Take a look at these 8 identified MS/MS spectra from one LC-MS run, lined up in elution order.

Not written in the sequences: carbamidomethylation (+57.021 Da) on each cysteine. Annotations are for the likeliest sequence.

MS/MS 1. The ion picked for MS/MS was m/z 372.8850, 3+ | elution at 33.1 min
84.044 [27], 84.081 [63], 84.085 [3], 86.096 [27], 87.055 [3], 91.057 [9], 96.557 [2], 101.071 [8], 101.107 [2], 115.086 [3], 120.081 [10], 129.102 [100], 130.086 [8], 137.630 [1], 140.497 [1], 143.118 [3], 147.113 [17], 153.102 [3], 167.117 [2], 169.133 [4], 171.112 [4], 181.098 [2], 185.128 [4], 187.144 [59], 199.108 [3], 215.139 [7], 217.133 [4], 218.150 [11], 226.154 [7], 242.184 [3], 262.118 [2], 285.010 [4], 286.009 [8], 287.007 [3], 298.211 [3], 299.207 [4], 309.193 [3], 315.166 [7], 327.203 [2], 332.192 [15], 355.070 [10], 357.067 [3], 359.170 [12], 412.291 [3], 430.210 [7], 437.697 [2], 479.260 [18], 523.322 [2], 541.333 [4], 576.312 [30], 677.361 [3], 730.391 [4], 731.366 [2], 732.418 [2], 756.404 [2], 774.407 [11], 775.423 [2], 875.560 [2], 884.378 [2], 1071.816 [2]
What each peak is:
84.08: imm. K-NH3
86.10: imm. L/I
87.06: imm. N
101.11: imm. K
120.08: imm. F
129.10: y1-H2O
130.09: y1-NH3
147.11: y1
171.11: internal PT-CO
181.10: internal PT-H2O
187.14: a2
199.11: internal PT
215.14: b2
218.15: y2
226.15: internal KP
242.18: internal LK
262.12: internal FN
309.19: internal KPT-H2O
315.17: y3-NH3
327.20: internal KPT
332.19: y3
359.17: internal PFN
430.21: internal PFNA
479.26: y4
523.32: b5-H2O
541.33: b5
576.31: y5
677.36: y6
756.40: y7-H2O
774.41: y7
Rank 1: TLKPTPFNAK
How sure: 99%
Theoretical neutral mass: 1115.6339 Da
Bonds covered: 8 of 9
Source protein: Beta-ketoacyl-[acyl-carrier-protein] synthase III (fabH, O24994)
Organism: Helicobacter pylori
Residues whose order the peaks leave open: T1-L2

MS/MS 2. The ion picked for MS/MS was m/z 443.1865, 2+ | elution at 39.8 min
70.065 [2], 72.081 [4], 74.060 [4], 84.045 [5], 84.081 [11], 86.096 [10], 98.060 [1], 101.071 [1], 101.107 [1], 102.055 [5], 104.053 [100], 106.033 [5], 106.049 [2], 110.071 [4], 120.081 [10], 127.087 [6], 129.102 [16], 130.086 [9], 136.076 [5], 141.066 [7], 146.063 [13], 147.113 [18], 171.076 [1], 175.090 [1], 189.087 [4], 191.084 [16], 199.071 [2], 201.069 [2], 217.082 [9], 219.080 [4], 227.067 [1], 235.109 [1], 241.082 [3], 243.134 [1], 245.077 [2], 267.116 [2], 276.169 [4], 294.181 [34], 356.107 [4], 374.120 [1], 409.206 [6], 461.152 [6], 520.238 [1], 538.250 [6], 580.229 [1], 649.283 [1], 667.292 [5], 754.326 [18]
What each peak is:
84.05: imm. E-H2O
84.08: imm. K-NH3
101.11: imm. K
102.06: imm. E
104.05: imm. M
120.08: imm. F
129.10: y1-H2O
130.09: y1-NH3
147.11: y1
189.09: internal SE-CO
191.08: a2
199.07: internal SE-H2O
201.07: b2-H2O
217.08: internal SE
219.08: b2
227.07: internal ED-H2O
245.08: internal ED
276.17: y2-H2O
294.18: y2
356.11: internal EED-H2O
374.12: internal EED
409.21: y3
461.15: internal SEED
520.24: y4-H2O
538.25: y4
649.28: y5-H2O
667.29: y5
754.33: y6
Rank 1: MSEEDFK
How sure: 99%
Theoretical neutral mass: 884.3586 Da
Bonds covered: 6 of 6
Residues whose order the peaks leave open: none

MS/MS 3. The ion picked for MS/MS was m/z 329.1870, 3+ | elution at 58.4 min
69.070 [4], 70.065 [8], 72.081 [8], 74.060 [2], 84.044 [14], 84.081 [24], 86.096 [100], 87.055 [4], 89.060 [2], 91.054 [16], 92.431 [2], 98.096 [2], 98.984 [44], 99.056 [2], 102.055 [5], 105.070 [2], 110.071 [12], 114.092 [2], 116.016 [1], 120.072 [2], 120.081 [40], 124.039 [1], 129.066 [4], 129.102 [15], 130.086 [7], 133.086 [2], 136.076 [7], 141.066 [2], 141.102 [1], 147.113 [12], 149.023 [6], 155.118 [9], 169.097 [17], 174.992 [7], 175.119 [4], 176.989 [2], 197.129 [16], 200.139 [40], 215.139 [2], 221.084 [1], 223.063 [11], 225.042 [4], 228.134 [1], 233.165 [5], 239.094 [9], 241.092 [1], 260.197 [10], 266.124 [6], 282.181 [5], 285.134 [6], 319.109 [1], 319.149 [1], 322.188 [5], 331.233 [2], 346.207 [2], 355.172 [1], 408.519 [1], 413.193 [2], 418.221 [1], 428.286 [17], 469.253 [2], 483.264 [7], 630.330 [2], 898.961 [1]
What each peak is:
74.06: y1^2
84.04: imm. E-H2O
84.08: imm. K-NH3
86.10: imm. L/I
102.06: a1
110.07: imm. H
120.08: imm. F
129.10: y1-H2O
130.09: y1-NH3
147.11: y1
200.14: y2-H2O
215.14: a2
346.21: y3
413.19: internal FHQ
483.26: y4
630.33: y5
Rank 1: ELLFHQAK
How sure: 85%
Next best: none of these [15%]
Theoretical neutral mass: 984.5393 Da
Bonds covered: 4 of 7
Source protein: Ribonuclease R (rnr, Q9ZJX9)
Organism: Helicobacter pylori
Residues whose order the peaks leave open: E1-L3, Q6-A7

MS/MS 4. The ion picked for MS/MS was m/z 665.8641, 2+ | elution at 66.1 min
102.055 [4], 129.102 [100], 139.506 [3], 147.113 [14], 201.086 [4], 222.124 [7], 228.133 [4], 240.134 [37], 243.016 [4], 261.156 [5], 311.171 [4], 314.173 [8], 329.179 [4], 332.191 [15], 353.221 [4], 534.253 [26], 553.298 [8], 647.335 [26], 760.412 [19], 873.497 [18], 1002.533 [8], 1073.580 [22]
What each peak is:
102.06: a1
129.10: y1-H2O
147.11: y1
201.09: internal AE
240.13: b2-H2O
261.16: y2
311.17: b3-H2O
329.18: b3
332.19: y3
534.25: y5
553.30: b5-H2O
647.34: y6
760.41: y7
873.50: y8
1002.53: y9
1073.58: y10
Rank 1: EKAELIISDANK
How sure: 99%
Theoretical neutral mass: 1329.7140 Da
Bonds covered: 9 of 11
Source protein: ATP synthase subunit b (atpF, Q9ZK77)
Organism: Helicobacter pylori
Residues whose order the peaks leave open: E1-K2, S8-D9

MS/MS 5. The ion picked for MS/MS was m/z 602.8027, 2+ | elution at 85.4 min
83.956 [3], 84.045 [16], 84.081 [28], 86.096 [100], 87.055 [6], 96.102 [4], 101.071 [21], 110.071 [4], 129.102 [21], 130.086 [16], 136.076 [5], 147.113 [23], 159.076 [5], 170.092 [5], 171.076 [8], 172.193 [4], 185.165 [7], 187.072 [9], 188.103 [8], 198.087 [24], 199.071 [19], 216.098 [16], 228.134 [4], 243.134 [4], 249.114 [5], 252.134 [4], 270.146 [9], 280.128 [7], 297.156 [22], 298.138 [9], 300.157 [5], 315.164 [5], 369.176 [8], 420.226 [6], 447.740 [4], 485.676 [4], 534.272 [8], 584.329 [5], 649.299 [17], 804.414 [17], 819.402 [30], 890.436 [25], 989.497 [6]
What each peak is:
84.05: imm. Q-NH3
84.08: imm. K-NH3
86.10: imm. L/I
87.06: imm. N
101.07: a1
129.10: y1-H2O
130.09: y1-NH3
147.11: y1
188.10: a2
198.09: b2-H2O
199.07: b2-NH3
216.10: b2
228.13: internal VAG
297.16: b3-H2O
298.14: b3-NH3
315.16: b3
369.18: b4-NH3
420.23: y3
534.27: y4
649.30: y5
819.40: y7
890.44: y8
989.50: y9
Rank 1: QSVAGLDNCIK
How sure: 99%
Theoretical neutral mass: 1203.5918 Da
Bonds covered: 7 of 10
Residues whose order the peaks leave open: Q1-S2, G5-L6, C9-I10

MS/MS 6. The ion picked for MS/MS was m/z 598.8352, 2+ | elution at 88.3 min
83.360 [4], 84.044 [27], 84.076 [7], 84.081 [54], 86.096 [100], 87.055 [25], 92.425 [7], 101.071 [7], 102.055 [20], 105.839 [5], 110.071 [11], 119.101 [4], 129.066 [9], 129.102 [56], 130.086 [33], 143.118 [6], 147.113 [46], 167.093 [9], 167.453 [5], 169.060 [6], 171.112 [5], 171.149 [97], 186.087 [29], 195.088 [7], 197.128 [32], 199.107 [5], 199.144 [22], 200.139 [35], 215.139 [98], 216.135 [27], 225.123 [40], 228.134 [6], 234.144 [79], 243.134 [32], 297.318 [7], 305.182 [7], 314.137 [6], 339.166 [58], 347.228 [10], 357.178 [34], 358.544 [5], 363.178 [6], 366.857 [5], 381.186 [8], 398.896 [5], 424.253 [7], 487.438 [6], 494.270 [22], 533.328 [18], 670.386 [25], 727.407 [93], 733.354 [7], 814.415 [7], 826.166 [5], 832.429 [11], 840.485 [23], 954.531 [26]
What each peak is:
84.04: imm. E-H2O
84.08: imm. K-NH3
86.10: imm. L/I
87.06: imm. N
102.06: a1
110.07: imm. H
129.10: y1-H2O
130.09: y1-NH3
143.12: internal IG-CO
147.11: y1
167.09: internal GH-CO
171.11: internal IG
195.09: internal GH
200.14: internal LN-CO
215.14: a2
216.14: y2-H2O
225.12: b2-H2O
228.13: internal LN
234.14: y2
243.13: b2
339.17: b3-H2O
347.23: y3
357.18: b3
381.19: internal GHSV
533.33: y5
670.39: y6
727.41: y7
733.35: b7-H2O
832.43: b8-H2O
840.49: y8
954.53: y9
Rank 1: ELNIGHSVISK
How sure: 99%
Theoretical neutral mass: 1195.6561 Da
Bonds covered: 8 of 10
Source protein: Pyridoxine 5'-phosphate synthase (pdxJ, A0A6F8EW83)
Organism: Helicobacter pylori
Residues whose order the peaks leave open: E1-L2, S7-V8

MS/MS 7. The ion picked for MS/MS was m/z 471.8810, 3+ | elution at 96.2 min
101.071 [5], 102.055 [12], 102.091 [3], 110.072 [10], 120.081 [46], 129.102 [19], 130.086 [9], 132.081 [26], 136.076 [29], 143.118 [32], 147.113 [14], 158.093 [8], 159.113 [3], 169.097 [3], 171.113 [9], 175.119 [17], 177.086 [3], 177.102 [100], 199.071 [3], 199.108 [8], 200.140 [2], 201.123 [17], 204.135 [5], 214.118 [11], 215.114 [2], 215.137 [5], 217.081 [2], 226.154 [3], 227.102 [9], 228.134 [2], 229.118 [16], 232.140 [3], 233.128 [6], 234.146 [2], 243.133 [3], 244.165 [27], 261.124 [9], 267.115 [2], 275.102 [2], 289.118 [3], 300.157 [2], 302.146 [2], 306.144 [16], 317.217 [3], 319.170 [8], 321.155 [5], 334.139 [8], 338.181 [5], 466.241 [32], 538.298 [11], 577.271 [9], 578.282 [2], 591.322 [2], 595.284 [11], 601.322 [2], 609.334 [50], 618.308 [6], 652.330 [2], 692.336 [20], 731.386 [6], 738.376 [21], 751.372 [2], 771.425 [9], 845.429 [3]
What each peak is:
102.06: imm. E
120.08: imm. F
136.08: imm. Y
158.09: y1-NH3
175.12: y1
201.12: a2
215.11: y2-NH3
229.12: b2
232.14: y2
302.15: y3-NH3
319.17: y3
466.24: y4
577.27: y5-H2O
595.28: y5
692.34: y6
Rank 1: VEYDTNPEFSGR
How sure: 99%
Theoretical neutral mass: 1412.6208 Da
Bonds covered: 7 of 11
Residues whose order the peaks leave open: V1-E2, Y3-N6

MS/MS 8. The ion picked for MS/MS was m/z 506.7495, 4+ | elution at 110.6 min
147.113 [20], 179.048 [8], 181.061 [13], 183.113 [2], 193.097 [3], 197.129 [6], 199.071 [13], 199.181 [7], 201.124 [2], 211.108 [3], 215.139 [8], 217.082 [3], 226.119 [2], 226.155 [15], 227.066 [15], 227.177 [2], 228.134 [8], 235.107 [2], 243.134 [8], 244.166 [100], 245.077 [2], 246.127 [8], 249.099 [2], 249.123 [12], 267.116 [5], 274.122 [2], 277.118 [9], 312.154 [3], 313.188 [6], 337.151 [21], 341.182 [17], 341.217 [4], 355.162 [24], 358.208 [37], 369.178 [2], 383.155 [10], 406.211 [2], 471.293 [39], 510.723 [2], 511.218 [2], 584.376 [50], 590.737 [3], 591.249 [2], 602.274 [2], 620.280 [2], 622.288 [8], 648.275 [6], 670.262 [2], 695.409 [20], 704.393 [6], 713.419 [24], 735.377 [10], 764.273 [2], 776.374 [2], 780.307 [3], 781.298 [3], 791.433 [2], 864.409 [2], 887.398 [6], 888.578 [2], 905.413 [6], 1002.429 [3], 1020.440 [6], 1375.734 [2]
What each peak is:
147.11: y1
199.18: internal II-CO
215.14: internal LE-CO
217.08: a2
226.16: y2-H2O
227.07: b2-H2O
227.18: internal II
228.13: internal VQ
243.13: internal LE
244.17: y2
245.08: b2
246.13: internal CL-CO
274.12: internal CL
341.18: y3-NH3
341.22: internal IIN
358.21: y3
383.16: b4-H2O
471.29: y4
510.72: b9-H2O^2
511.22: b5-H2O
584.38: y5
590.74: b10-H2O^2
648.28: b6-H2O
695.41: y6-H2O
713.42: y6
776.37: b7-H2O
905.41: b8-H2O
1020.44: b9-H2O
Rank 1: EDGVQHKEDCLEIINPK
How sure: 90%
Theoretical neutral mass: 2022.9681 Da
Bonds covered: 7 of 16
Source protein: Peptide deformylase (def, P56419)
Organism: Helicobacter pylori
Residues whose order the peaks leave open: E1-D2, G3-L11

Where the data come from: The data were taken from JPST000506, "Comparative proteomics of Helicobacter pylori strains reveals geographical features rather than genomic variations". Digestion of the proteins employed trypsin.